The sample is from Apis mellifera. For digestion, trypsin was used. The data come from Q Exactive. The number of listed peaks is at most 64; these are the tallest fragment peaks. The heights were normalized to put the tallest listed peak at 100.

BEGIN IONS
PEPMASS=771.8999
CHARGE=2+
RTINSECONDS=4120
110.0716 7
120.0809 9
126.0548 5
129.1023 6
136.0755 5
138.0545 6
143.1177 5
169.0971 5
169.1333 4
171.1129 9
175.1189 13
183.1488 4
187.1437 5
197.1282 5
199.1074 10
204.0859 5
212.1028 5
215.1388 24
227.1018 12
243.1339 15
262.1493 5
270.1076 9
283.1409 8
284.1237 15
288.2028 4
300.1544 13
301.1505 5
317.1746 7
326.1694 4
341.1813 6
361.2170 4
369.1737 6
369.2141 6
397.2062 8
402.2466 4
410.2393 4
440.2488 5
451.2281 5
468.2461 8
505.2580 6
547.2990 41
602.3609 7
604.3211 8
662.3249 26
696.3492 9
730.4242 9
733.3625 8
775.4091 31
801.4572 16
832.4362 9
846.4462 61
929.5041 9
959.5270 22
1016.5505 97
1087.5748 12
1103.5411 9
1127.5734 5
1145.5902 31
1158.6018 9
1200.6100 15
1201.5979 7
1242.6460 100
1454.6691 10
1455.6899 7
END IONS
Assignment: VSNPEGLAIDWVSR [confident]
Chemical formula: C68H107N19O22
Calculated monoisotopic mass: 1541.7838 Da
Protein match: LOW QUALITY PROTEIN: nidogen-2 (LOC408797, A0A7M7L2C4)
Protein positions: 1224-1237
Labelled peaks: 143.1177: int. GL-CO, 169.0971: b2-H2O, 171.1129: int. GL, 175.1189: y1, 199.1074: int. PE-CO, 212.1028: int. NP, 227.1018: int. PE, 262.1493: y2, 283.1409: b3-H2O, 284.1237: b3-NH3, 300.1544: int. EGL, 301.1505: b3, 361.2170: y3, 397.2062: int. PEGL, 468.2461: int. PEGLA, 547.2990: y4, 662.3249: y5, 775.4091: y6, 846.4462: y7, 959.5270: y8, 1016.5505: y9, 1127.5734: y10-H2O, 1145.5902: y10, 1242.6460: y11